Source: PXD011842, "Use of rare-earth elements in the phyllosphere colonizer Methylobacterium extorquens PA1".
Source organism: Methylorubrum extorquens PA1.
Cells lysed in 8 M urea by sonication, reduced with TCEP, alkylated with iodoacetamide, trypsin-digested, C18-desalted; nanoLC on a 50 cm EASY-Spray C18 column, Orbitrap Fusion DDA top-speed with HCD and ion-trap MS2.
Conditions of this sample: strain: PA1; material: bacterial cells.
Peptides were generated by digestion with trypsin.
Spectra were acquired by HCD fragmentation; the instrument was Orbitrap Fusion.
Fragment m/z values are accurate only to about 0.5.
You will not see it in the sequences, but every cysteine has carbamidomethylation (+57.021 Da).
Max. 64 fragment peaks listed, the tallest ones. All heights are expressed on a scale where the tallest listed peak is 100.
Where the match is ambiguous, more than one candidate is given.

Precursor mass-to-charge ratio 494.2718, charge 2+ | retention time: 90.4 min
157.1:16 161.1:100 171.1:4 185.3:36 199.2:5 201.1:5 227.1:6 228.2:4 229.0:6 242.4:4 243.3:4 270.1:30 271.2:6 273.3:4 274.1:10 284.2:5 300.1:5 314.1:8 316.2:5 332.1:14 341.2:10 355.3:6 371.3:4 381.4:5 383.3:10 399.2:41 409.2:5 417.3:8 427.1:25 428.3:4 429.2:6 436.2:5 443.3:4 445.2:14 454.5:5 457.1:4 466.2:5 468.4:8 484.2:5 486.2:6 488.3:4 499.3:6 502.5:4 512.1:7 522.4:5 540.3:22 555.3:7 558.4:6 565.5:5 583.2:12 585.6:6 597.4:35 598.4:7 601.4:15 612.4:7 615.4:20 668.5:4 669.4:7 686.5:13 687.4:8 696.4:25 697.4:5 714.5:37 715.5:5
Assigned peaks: 161.1 [y2 +AA] | 274.1 [y3 +I] | 332.1 [b3 +ESD] | 445.2 [b4 +I] | 558.4 [b5 +L] | 615.4 [b6 +G] | 714.5 [b7 +V] | 199.2 [b2-H2O] | 314.1 [b3-H2O] | 427.1 [b4-H2O] | 540.3 [b5-H2O] | 597.4 [b6-H2O] | 696.4 [b7-H2O] | 686.5 [a7] | 428.3 [b4-H2O iso1] | 598.4 [b6-H2O iso1] | 697.4 [b7-H2O iso1] | 715.5 [b7 iso1]
Candidates:
* ESDILGVIAA [very strong]
Error: +0.6 ppm; Cleavages seen: 6 of 9; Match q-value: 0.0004; Source protein: Co-chaperonin GroES (groES, A0AAX3WAG7); Location: 87-96; Residues whose order the peaks leave open: E1-D3